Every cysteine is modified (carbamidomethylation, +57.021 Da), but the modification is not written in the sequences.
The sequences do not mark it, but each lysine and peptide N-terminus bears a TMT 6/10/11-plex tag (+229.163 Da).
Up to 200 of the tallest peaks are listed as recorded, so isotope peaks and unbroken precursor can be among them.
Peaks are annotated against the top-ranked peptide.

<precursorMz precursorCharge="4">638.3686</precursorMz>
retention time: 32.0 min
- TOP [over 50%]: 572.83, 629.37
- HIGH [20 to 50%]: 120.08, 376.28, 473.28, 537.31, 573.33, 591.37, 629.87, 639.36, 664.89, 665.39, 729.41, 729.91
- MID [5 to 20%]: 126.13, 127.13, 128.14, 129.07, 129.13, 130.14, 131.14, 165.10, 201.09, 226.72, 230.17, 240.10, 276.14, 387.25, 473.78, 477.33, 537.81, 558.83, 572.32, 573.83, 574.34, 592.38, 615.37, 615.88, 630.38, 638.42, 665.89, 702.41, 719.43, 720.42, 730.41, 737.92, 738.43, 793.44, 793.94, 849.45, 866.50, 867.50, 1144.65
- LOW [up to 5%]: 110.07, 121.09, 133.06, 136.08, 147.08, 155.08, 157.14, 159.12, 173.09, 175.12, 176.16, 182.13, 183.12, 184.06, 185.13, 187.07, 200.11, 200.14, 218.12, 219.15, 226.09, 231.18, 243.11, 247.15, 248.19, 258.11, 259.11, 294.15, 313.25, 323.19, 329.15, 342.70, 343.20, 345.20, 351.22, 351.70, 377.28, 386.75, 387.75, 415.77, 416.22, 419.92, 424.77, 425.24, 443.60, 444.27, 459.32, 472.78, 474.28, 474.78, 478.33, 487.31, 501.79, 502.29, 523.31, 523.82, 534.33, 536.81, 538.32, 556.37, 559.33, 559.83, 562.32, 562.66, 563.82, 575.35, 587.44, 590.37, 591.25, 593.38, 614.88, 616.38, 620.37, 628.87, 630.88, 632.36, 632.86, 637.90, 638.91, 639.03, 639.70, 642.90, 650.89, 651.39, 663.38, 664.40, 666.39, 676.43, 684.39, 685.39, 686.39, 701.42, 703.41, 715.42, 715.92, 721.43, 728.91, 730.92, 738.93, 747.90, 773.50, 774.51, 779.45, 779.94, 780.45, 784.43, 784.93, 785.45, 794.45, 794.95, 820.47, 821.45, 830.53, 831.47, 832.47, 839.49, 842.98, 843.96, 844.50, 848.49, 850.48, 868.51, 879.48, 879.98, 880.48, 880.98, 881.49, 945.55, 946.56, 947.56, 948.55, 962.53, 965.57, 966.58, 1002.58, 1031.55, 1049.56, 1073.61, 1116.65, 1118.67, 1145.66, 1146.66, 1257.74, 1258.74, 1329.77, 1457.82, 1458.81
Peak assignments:
376.28: y1
477.33: y2
591.37: y3
719.43: y4
866.50: y5
965.57: y6
587.44: b1
773.50: b3
387.25: b3(2+)
830.53: b4
415.77: b4(2+)
945.55: b5
473.28: b5(2+)
501.79: b6(2+)
1073.61: b7
537.31: b7(2+)
1144.65: b8
572.83: b8(2+)
1257.74: b9
629.37: b9(2+)
664.89: b10(2+)
1457.82: b11
729.41: b11(2+)
793.44: b12(2+)
842.98: b13(2+)
459.32: y2-H2O
574.34: y3-NH3
701.42: y4-H2O
702.41: y4-NH3
351.22: y4-H2O(2+)
351.70: y4-NH3(2+)
848.49: y5-H2O
425.24: y5-NH3(2+)
948.55: y6-NH3
563.82: b8-H2O(2+)
620.37: b9-H2O(2+)
784.43: b12-H2O(2+)
1116.65: a8
129.07: int. GA
157.14: int. AI-CO
173.09: int. AE-CO
185.13: int. AI
187.07: int. AD
200.11: int. GAA
201.09: int. AE
219.15: int. VF-CO
240.10: int. EQ-H2O
243.11: int. QN
247.15: int. VF
258.11: int. EQ
276.14: int. FQ
329.15: int. AEQ
120.08: F immonium
230.17: intact tag
126.13: tag reporter
127.13: tag reporter
128.14: tag reporter
129.13: tag reporter
130.14: tag reporter
131.14: tag reporter
121.09: F immonium isotope
231.18: intact tag isotope
377.28: y1 isotope
387.75: b3(2+) isotope
473.78: b5(2+) isotope
474.28: b5(2+) 2nd isotope
474.78: b5(2+) 3rd isotope
478.33: y2 isotope
502.29: b6(2+) isotope
537.81: b7(2+) isotope
538.32: b7(2+) 2nd isotope
573.33: b8(2+) isotope
573.83: b8(2+) 2nd isotope
575.35: y3-NH3 isotope
592.38: y3 isotope
593.38: y3 2nd isotope
629.87: b9(2+) isotope
630.38: b9(2+) 2nd isotope
630.88: b9(2+) 3rd isotope
665.39: b10(2+) isotope
665.89: b10(2+) 2nd isotope
666.39: b10(2+) 3rd isotope
703.41: y4-NH3 isotope
729.91: b11(2+) isotope
730.41: b11(2+) 2nd isotope
730.92: b11(2+) 3rd isotope
774.51: b3 isotope
784.93: b12-H2O(2+) isotope
793.94: b12(2+) isotope
794.45: b12(2+) 2nd isotope
794.95: b12(2+) 3rd isotope
867.50: y5 isotope
868.51: y5 2nd isotope
946.56: b5 isotope
947.56: b5 2nd isotope
966.58: y6 isotope
1145.66: b8 isotope
1146.66: b8 2nd isotope
1258.74: b9 isotope
1458.81: b11 isotope
Best match: KADGN(deam)GAAIAEQVFQNTK [99%]
Chemical formula: C103[13C]12H187N26[15N]3O35; Precursor error: +15.5 ppm; Share of listed intensity explained: 79%; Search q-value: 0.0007; From protein: Guanosine deaminase (GSDA, Q94BU8); Residues: 162-179; Order not shown by the fragments: A2-D3

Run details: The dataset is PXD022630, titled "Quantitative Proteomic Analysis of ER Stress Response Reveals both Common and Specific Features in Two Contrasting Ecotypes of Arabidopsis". In terms of species, the sample is from Arabidopsis thaliana. Sample details: material: whole seedlings. The digestion used trypsin. Which instrument and fragmentation? Q Exactive and HCD.